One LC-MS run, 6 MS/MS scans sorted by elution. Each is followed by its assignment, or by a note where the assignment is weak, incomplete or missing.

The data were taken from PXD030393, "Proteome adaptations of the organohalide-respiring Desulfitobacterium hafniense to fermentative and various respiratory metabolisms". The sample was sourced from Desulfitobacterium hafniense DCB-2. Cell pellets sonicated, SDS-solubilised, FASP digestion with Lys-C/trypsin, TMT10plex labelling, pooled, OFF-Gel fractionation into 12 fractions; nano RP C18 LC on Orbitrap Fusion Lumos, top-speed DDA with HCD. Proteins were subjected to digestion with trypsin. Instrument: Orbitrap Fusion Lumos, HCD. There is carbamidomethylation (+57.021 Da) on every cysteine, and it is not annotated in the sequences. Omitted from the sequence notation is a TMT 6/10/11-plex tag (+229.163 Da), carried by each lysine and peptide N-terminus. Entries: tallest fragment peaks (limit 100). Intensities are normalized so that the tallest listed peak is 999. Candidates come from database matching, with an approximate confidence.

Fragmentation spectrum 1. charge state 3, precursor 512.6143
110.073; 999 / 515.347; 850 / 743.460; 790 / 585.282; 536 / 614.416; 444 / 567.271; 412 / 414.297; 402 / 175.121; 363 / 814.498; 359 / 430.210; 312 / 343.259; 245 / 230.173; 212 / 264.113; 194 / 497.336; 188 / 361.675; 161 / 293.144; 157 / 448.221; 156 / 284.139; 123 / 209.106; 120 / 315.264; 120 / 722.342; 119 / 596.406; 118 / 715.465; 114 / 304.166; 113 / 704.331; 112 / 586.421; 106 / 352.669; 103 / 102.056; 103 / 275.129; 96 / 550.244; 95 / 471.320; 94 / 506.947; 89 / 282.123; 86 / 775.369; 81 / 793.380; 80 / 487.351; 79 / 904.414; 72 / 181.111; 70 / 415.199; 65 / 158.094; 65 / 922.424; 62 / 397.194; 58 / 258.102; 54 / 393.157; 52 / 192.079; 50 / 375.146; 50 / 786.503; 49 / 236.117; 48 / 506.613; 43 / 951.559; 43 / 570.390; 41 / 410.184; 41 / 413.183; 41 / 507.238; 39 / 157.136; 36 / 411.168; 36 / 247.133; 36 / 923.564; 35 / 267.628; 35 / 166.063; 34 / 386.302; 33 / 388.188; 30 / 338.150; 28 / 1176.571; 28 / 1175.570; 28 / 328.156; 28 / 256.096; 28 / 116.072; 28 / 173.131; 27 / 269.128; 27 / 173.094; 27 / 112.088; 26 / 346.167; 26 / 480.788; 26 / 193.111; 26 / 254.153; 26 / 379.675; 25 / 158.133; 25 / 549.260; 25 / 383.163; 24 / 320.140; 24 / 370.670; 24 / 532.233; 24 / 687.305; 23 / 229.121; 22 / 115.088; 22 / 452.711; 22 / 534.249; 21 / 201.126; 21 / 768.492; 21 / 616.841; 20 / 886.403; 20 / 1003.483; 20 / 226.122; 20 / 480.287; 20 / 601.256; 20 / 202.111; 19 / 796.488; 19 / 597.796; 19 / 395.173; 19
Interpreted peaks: 102.056: imm. E; 110.073: imm. H; 112.088: imm. R-NH3; 158.094: y1-NH3; 173.094: internal-AT; 173.131: internal-TV-CO; 175.121: y1; 181.111: internal-AH-CO; 201.126: internal-TV; 209.106: internal-AH; 229.121: internal-VE; 230.173: tag ion; 282.123: internal-H(ox)Q; 284.139: y4-H2O^2; 293.144: y4^2; 304.166: y2; 315.264: a1; 320.140: internal-EAH-H2O; 338.150: internal-EAH; 343.259: b1; 352.669: y5-H2O^2; 361.675: y5^2; 386.302: a2; 388.188: y6-H2O^2; 393.157: internal-H(ox)QE-H2O; 397.194: y6^2; 411.168: internal-H(ox)QE; 414.297: b2; 415.199: y3-NH3; 452.711: y7-H2O^2; 487.351: a3; 497.336: b3-H2O; 506.613: prec-H2O^3; 515.347: b3; 567.271: y4-H2O; 585.282: y4; 586.421: a4; 596.406: b4-H2O; 614.416: b4; 616.841: b9^2; 704.331: y5-H2O; 715.465: a5; 722.342: y5; 743.460: b5; 775.369: y6-H2O; 786.503: a6; 793.380: y6; 796.488: b6-H2O; 814.498: b6; 904.414: y7-H2O; 922.424: y7; 923.564: a7; 951.559: b7; 1003.483: y8-H2O; 1175.570: y10-H2O; 1176.571: y10-H2O iso1
First choice: IATVEAHH(ox)QER (confidence 40%)
Neutral mass: 1534.821 Da

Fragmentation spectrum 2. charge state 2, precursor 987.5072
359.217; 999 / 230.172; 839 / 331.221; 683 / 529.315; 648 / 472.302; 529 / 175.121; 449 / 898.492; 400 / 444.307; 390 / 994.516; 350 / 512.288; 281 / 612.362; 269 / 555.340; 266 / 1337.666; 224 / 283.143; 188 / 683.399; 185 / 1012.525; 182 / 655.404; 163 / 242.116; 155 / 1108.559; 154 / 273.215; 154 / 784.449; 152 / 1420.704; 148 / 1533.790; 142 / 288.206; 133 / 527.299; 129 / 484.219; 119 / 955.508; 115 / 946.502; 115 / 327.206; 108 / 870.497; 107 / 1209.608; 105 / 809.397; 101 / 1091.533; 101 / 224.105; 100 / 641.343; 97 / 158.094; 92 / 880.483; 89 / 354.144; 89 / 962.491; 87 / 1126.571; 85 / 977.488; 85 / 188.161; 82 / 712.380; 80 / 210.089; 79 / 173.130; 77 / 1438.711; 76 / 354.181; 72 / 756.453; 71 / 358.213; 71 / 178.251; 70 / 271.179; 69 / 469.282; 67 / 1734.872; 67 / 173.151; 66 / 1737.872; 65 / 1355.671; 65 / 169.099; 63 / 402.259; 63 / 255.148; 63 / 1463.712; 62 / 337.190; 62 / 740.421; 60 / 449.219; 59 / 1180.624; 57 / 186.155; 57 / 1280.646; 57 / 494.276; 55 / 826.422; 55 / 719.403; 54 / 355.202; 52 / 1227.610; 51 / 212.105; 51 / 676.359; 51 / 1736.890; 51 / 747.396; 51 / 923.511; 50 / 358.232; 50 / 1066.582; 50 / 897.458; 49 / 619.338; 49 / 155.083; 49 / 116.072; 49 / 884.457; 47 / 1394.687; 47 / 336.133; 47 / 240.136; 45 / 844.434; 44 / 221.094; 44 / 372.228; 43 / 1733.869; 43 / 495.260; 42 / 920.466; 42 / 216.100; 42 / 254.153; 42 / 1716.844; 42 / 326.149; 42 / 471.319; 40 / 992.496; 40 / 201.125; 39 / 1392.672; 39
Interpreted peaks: 155.083: internal-PG; 158.094: y1-NH3; 173.130: internal-SI-CO; 175.121: y1; 201.125: internal-SI; 212.105: internal-NP; 216.100: internal-TN; 224.105: internal-PGS-H2O; 230.172: tag ion; 242.116: internal-PGS; 271.179: y2-NH3; 283.143: internal-ANP; 288.206: y2; 331.221: a1; 355.202: internal-PGSI; 358.213: y3-NH3; 359.217: b1; 444.307: a2; 472.302: b2; 484.219: internal-P(ox)ANAN; 512.288: y5-NH3; 529.315: y5; 555.340: b3-CH4SO; 612.362: b4-CH4SO; 619.338: b3; 676.359: b4; 683.399: b5-CH4SO; 719.403: a5; 747.396: b5; 784.449: b6-CH4SO; 898.492: b7-CH4SO; 955.508: prec-CH4SO^2; 962.491: b7; 994.516: y10-H2O; 1012.525: y10; 1108.559: y11-H2O; 1126.571: y11; 1209.608: y12-H2O; 1227.610: y12; 1280.646: y13-H2O; 1337.666: y14-H2O; 1355.671: y14; 1438.711: y15-CH4SO
First choice: ELM(ox)GATNP(ox)ANANPGSIR (confidence 30%) / ELM(ox)GATNPANANP(ox)GSIR (confidence 15%)
Localization is not certain.
Neutral mass: 1973.000 Da

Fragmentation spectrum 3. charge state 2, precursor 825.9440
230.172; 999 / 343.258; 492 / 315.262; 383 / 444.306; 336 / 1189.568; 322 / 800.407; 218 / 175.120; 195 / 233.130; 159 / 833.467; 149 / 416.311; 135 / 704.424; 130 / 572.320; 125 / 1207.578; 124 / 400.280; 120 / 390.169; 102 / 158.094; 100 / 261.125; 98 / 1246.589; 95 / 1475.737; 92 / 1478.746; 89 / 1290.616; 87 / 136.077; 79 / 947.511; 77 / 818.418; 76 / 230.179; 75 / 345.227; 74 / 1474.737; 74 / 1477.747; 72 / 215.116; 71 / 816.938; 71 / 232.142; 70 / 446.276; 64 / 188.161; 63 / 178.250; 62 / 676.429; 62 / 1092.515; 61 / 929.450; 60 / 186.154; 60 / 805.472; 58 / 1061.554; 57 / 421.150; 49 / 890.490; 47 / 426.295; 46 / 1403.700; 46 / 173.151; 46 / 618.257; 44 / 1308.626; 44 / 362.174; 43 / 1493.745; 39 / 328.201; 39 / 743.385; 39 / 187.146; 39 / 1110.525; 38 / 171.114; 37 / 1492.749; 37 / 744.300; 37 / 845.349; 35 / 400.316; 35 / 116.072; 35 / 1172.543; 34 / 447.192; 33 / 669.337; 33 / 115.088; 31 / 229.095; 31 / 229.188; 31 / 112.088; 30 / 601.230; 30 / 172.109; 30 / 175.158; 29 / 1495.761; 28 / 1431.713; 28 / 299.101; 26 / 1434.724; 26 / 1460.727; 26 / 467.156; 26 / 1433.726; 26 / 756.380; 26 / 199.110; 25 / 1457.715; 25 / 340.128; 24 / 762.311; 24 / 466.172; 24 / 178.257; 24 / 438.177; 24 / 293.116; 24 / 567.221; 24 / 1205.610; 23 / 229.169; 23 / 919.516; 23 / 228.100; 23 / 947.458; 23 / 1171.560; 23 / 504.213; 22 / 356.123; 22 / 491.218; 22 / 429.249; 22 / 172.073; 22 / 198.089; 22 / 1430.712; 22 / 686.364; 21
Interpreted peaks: nothing assigned
First choice: no reliable match
Neutral mass: 1649.873 Da

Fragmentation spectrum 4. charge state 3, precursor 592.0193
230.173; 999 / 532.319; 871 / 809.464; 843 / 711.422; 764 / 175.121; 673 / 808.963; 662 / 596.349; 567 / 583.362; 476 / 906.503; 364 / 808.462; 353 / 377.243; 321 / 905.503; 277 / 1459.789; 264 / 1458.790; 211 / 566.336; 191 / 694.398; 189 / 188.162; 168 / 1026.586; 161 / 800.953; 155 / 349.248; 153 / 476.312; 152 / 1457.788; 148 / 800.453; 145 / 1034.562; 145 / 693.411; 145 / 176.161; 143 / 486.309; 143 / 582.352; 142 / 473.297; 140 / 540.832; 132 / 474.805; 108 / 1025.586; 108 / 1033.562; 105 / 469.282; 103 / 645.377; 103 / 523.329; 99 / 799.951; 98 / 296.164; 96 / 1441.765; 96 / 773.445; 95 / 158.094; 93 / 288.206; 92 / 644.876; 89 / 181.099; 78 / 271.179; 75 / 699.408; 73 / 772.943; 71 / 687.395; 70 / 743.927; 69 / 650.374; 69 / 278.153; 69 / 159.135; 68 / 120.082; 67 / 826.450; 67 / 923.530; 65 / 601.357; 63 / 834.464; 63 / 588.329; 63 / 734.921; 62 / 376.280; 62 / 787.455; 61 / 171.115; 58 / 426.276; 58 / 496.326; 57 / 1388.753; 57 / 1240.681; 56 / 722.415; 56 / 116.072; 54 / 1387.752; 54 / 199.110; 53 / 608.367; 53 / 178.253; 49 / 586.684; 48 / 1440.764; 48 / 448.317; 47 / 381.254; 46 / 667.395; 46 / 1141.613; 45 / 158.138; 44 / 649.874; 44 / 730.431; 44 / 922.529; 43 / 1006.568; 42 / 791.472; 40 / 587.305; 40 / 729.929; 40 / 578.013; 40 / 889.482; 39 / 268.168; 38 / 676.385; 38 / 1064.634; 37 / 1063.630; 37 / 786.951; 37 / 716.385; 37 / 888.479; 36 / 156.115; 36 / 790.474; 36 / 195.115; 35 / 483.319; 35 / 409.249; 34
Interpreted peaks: 120.082: imm. F; 158.094: y1-NH3; 171.115: internal-PT-CO; 175.121: y1; 181.099: internal-PT-H2O; 195.115: internal-PP; 199.110: internal-PT; 230.173: tag ion; 271.179: y2-NH3; 278.153: internal-PPT-H2O; 288.206: y2; 296.164: internal-PPT; 349.248: a1; 377.243: b1; 409.249: internal-PPTI; 448.317: a2; 469.282: y4-NH3; 473.297: internal-DK; 474.805: b4^2; 476.312: b2; 486.309: y4; 532.319: b5^2; 566.336: y5-NH3; 583.362: y5; 588.329: internal-DKD; 596.349: b6^2; 601.357: internal-KDQ; 644.876: b7^2; 645.377: b7^2 iso1; 649.874: y9^2; 650.374: y9^2 iso1; 687.395: internal-VDKD; 693.411: y6-H2O; 694.398: y6-NH3; 699.408: y10^2; 711.422: y6; 716.385: internal-DKDQ; 734.921: b9-H2O^2; 743.927: b9^2; 826.450: y7; 1063.630: b5; 1064.634: b5 iso1
First choice: FVDKDQPPTIR (confidence 99%)
Elemental formula: C75[13C]8H134N18[15N]2O22
Mass error: +9.6 ppm
Cleavages seen: 8 of 10
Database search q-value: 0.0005
Neutral mass: 1773.036 Da
Order not shown by the fragments: D3-K4, P8-T9

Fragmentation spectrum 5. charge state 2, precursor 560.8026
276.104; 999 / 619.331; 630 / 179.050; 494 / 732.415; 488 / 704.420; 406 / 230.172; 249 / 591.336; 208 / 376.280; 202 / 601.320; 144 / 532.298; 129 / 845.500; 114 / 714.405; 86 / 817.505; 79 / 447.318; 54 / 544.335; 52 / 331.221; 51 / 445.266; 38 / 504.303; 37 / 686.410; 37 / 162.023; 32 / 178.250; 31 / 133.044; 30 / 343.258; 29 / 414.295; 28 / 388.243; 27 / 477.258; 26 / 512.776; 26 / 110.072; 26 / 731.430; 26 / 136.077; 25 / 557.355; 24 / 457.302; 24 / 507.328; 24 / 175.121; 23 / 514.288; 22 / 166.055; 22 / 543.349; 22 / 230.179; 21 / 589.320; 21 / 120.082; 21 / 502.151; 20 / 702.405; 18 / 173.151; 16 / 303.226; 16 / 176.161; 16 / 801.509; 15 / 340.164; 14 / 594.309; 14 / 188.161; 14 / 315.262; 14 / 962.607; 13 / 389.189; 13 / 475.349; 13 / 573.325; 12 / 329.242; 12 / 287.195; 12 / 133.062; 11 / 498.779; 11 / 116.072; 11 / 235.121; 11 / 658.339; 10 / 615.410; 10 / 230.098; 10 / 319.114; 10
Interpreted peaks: 133.044: imm. C(cam); 179.050: y1; 230.172: tag ion; 276.104: y2; 303.226: a1; 331.221: b1; 388.243: b2; 389.189: y3; 445.266: b3; 504.303: a4; 514.288: b4-H2O; 532.298: b4; 591.336: a5; 601.320: b5-H2O; 619.331: b5; 704.420: a6; 714.405: b6-H2O; 732.415: b6; 817.505: a7; 845.500: b7
First choice: TGGSSLLPC (confidence 99%)
Elemental formula: C44[13C]4H82N11[15N]O16S
Mass error: +9.8 ppm
Cleavages seen: 8 of 8
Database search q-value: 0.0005
Neutral mass: 1119.591 Da
Order not shown by the fragments: none

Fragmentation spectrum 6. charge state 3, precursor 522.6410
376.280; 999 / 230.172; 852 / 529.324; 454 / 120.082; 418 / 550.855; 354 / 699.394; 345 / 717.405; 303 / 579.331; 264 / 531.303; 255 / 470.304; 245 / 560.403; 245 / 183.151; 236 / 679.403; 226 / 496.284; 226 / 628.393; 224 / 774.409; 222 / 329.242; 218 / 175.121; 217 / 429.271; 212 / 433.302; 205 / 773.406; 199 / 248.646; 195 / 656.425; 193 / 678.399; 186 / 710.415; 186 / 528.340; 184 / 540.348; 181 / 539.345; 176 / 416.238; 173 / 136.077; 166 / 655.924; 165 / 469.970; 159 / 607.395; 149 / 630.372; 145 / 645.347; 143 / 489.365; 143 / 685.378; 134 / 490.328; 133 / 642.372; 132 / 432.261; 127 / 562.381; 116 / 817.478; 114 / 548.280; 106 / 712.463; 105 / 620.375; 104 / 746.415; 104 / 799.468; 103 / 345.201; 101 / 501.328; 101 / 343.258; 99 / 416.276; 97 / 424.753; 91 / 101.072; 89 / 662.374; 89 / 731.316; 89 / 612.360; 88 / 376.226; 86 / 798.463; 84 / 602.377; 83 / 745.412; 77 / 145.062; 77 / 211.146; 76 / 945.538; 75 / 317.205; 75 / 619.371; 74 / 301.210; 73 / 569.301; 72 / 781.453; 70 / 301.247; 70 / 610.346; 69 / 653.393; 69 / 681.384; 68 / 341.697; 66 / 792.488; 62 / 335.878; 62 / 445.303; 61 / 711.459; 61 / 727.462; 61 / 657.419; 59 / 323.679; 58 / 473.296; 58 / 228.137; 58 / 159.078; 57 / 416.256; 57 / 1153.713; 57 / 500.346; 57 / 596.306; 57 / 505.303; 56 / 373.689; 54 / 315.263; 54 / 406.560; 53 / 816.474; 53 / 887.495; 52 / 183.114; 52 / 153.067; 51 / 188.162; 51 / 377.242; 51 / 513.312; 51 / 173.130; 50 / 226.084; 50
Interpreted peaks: 101.072: imm. Q; 120.082: imm. F; 175.121: y1; 230.172: tag ion; 301.247: a1; 329.242: b1; 345.201: y9^3; 416.276: b2; 432.261: y4; 531.303: b3; 579.331: y5; 645.347: b4; 678.399: y6; 679.403: y6 iso1; 745.412: a5; 746.415: a5 iso1; 773.406: b5; 774.409: b5 iso1
First choice: VSDNQLVFGSLR with an M+2 precursor (confidence 90%)
Elemental formula: C66[13C]4H115N18[15N]O21
Cleavages seen: 9 of 11
Neutral mass: 1564.901 Da (M+2 peak)
Order not shown by the fragments: G9-L11